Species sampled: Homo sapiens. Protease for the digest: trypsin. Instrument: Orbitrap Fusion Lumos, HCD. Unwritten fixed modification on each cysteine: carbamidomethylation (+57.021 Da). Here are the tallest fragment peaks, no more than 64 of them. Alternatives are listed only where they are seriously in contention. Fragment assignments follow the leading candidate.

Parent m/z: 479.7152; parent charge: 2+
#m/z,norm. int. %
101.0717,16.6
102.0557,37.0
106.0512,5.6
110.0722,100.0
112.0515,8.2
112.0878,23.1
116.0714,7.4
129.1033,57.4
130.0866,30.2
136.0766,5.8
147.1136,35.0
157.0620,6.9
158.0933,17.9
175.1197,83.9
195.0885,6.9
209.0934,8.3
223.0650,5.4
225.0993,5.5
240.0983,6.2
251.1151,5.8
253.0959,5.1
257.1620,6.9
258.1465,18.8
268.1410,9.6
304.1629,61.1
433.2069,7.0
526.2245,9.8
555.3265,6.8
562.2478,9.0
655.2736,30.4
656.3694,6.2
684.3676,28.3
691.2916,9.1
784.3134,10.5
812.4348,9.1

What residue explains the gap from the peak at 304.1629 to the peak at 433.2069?
A gap of 129.0440 fits glutamate (E), residue mass 129.0426.

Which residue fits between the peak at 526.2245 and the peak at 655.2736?
It works out to 129.0491, which fits glutamate (E) (residue mass 129.0426).

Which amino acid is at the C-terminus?
Arginine [R].

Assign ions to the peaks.
175.1197 [y1 +R], 304.1629 [y2 +E], 433.2069 [y3 +E], 562.2478 [y4 +E], 691.2916 [y5 +E], 268.1410 [b2 +[-17.0265]-QR], 526.2245 [b4 +EE], 655.2736 [b5 +E], 784.3134 [b6 +E], 158.0933 [y1-NH3], 251.1151 [b2-NH3], 101.0717 [imm. Q], 102.0557 [imm. E], 112.0878 [imm. R-NH3]

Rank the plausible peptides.
[-17.0265]-QREEEER
Conf.: 99%

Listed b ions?
b2, b4, b5 and b6.

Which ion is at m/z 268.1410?
The annotation at m/z 268.1410 is b2, which stands for the first 2 residues (QR), charge 1+.

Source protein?
GRB10-interacting GYF protein 2 (GIGYF2, Q6Y7W6), residues 807 to 813.

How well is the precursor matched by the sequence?
The theoretical value, m/z 479.7149, yields a relative error of +0.7 ppm.